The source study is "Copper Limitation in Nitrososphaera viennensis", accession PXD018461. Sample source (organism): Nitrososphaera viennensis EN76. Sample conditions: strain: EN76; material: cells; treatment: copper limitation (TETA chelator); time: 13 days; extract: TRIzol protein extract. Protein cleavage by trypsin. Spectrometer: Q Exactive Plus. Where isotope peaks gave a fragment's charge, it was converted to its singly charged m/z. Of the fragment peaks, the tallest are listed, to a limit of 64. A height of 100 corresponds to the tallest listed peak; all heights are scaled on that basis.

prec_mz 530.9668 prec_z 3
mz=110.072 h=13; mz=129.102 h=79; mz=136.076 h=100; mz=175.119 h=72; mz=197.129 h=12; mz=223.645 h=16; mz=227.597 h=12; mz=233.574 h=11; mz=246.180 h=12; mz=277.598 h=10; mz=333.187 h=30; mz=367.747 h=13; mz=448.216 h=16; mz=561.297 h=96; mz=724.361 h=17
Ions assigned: 136.076 (imm Y); 175.119 (y1); 333.187 (y3); 448.216 (y4); 561.297 (y5); 724.361 (y6)
Sequences that fit:
- VVKEAINLYLDSAR, 90%
Precursor mass error: +0.5 ppm | Intensity explained: 65% | Source protein: CopG family transcriptional regulator (NVIE_002820, A0A060HFW5)